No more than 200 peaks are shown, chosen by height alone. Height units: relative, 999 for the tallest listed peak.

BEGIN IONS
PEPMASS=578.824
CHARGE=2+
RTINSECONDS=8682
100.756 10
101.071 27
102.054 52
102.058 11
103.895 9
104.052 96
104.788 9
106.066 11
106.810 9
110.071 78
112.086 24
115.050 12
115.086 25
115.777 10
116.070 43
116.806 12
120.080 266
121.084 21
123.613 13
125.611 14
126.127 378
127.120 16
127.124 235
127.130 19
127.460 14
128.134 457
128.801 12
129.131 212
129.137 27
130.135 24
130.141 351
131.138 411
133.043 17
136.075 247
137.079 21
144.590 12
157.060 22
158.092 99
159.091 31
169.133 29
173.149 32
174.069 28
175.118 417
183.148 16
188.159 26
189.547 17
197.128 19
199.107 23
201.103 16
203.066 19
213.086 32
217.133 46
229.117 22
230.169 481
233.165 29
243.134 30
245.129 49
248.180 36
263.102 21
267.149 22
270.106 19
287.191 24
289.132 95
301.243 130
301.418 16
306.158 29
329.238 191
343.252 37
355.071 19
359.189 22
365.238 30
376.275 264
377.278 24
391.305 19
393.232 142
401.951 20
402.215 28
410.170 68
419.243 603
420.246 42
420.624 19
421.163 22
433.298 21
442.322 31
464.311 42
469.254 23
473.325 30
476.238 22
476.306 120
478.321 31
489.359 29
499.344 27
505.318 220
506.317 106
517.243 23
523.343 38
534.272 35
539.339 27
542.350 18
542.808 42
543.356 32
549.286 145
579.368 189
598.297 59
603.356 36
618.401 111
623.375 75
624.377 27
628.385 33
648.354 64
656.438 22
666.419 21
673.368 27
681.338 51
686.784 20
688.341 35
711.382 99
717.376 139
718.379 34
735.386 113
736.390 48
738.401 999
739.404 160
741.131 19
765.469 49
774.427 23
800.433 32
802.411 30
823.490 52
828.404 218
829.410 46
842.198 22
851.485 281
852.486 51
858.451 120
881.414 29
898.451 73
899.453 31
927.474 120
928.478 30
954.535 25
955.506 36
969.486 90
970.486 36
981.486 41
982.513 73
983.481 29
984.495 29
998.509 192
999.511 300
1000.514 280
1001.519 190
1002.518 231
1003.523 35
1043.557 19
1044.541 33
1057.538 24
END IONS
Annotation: 738.40 = b4, 419.24 = y3, 230.17 = whole tag, 128.13 = tag reporter, 175.12 = y1, 131.14 = tag reporter, 126.13 = tag reporter, 130.14 = tag reporter, 851.49 = b5, 120.08 = immonium F, 127.12 = tag reporter, 828.40 = y6, 129.13 = tag reporter, 329.24 = b1, 739.40 = b4 isotope, 301.24 = a1, 476.31 = b2, 158.09 = y1-NH3, 104.05 = immonium M, 289.13 = y2-NH3, 623.38 = b3, 410.17 = internal FFD, 823.49 = a5, 681.34 = y5, 852.49 = b5 isotope, 829.41 = y6 isotope, 420.25 = y3 isotope, 534.27 = y4, 306.16 = y2, 402.22 = y3-NH3, 624.38 = b3 isotope, 129.14 = tag reporter, 130.14 = tag reporter, 112.09 = immonium R-NH3, 517.24 = y4-NH3, 229.12 = internal DL, 263.10 = internal FD, 121.08 = immonium F isotope, 127.13 = tag reporter, 127.12 = tag reporter
Peptide candidates:
1. [TMT6plex]-VFFDLMR (99%)
Elemental formula: C52[13C]4H86N11[15N]O12S
Share of listed intensity explained: 53%
Cleavages seen: 6 of 6
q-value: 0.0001
Observed mass: 1155.633 Da

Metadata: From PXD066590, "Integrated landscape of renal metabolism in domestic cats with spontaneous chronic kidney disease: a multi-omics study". This one is from Felis catus. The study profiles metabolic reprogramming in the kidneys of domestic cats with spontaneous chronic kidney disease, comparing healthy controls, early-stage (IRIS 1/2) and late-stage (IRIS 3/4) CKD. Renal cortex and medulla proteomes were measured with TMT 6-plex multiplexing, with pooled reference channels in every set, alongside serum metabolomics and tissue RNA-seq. Sample details: material: kidney cortex. Digested with trypsin. Run on Orbitrap Fusion Lumos.